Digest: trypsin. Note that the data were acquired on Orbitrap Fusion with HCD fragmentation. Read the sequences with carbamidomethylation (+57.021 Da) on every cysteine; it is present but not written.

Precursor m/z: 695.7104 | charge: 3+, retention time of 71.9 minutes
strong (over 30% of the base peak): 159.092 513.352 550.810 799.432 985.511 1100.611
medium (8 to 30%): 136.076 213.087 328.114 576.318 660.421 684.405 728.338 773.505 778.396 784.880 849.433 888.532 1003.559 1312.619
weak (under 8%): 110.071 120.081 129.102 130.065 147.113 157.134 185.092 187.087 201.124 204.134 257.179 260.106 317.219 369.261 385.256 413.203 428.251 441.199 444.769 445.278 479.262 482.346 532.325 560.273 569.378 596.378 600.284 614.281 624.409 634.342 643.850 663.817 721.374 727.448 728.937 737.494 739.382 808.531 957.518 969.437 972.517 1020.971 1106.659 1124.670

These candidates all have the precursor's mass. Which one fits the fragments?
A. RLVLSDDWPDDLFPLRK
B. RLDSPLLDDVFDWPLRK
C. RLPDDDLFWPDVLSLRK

A, sequence RLVLSDDWPDDLFPLRK.

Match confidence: high
Peak identities: 147.113 is y1, 513.352 is y4, 257.179 is y4^2+, 660.421 is y5, 773.505 is y6, 888.532 is y7, 444.769 is y7^2+, 1003.559 is y8, 1100.611 is y9, 550.810 is y9^2+, 643.850 is y10^2+, 369.261 is b3, 482.346 is b4, 569.378 is b5, 684.405 is b6, 799.432 is b7, 985.511 is b8, 1312.619 is b11, 129.102 is y1-H2O, 957.518 is a8, 185.092 is int PD-CO, 201.124 is int LS, 213.087 is int PD, 328.114 is int PDD, 441.199 is int PDDL, 120.081 is Imm-F, 159.092 is Imm-W